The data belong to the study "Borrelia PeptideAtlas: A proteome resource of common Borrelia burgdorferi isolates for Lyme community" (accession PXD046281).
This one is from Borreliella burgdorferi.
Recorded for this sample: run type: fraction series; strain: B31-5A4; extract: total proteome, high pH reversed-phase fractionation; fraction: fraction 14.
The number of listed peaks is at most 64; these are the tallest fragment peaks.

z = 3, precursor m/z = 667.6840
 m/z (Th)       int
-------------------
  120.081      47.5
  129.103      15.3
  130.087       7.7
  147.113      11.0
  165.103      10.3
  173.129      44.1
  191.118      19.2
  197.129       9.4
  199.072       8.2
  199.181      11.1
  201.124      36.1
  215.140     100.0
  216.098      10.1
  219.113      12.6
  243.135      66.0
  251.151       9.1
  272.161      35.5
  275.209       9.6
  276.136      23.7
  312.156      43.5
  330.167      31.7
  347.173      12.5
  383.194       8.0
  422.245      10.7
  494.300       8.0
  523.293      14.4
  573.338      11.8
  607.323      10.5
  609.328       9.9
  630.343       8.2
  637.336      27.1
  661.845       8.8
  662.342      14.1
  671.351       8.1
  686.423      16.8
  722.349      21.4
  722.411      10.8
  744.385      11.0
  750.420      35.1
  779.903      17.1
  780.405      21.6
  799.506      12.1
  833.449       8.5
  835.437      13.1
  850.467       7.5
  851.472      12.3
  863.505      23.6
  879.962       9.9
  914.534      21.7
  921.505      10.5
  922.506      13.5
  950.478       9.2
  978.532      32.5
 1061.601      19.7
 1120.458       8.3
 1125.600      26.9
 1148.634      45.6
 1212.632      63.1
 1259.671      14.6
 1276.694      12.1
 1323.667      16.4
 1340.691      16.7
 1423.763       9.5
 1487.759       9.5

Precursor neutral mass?
(m/z − 1.00728) × 3 = 2000.030 Da.

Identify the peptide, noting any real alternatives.
LESIAFQSFDILNTM[+15.9949]KK (0.99)

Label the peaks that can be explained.
147.113  y1
275.209  y2
422.245  y3
523.293  y4
637.336  y5
750.420  y6
863.505  y7
978.532  y8
1125.600  y9
1212.632  y10
1340.691  y11
1487.759  y12
744.385  y12^2
779.903  y13^2
879.962  y15^2
243.135  b2
330.167  b3
129.103  y1-H2O
130.087  y1-NH3
573.338  y5-CH4SO
686.423  y6-CH4SO
799.506  y7-CH4SO
914.534  y8-CH4SO
1061.601  y9-CH4SO
1148.634  y10-CH4SO
1276.694  y11-CH4SO
1323.667  y11-NH3
661.845  y11-H2O^2
662.342  y11-NH3^2
1423.763  y12-CH4SO
312.156  b3-H2O
215.140  a2
173.129  internal SI-CO
191.118  internal AF-CO
201.124  internal SI
216.098  internal QS
219.113  internal AF
272.161  internal SIA
276.136  internal FQ
347.173  internal AFQ
120.081  imm F
780.405  y13^2 13C